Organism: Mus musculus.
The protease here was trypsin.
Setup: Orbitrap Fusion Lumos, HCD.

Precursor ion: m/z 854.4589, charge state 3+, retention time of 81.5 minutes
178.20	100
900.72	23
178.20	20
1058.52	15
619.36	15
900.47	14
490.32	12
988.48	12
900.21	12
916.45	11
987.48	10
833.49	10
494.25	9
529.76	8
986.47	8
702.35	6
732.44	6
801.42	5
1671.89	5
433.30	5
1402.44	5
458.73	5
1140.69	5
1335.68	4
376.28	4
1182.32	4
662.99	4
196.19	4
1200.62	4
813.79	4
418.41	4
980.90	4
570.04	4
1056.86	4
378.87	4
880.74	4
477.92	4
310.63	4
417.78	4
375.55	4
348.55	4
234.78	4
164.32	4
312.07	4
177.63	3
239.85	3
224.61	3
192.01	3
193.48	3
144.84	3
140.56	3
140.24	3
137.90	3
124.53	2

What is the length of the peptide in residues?
It has 20 residues.

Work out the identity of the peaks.
m/z 376.28: y(1) +K(+229.16)
m/z 433.30: y(2) +G
m/z 490.32: y(3) +G
m/z 619.36: y(4) +E
m/z 732.44: y(5) +L
m/z 833.49: y(6) +T
m/z 702.35: b(4)
m/z 801.42: b(5) +V
m/z 916.45: b(6) +D
m/z 987.48: b(7) +A
m/z 1058.52: b(8) +A
m/z 988.48: b(7) 13C

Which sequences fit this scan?
(+229.16)-EVDEVDAALSDLEITLEGGK(+229.16) (confidence 0.99)

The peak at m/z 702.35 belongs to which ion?
m/z 702.35 is labelled b(4), which refers to the first 4 residues (EVDE), charge 1+.

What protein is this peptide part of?
Fermitin family homolog 2 (Fermt2, Q8CIB5), residues 342 to 361.

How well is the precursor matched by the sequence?
Expected m/z 854.4581; deviation +0.9 ppm.

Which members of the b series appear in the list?
b4, b5, b6, b7 and b8.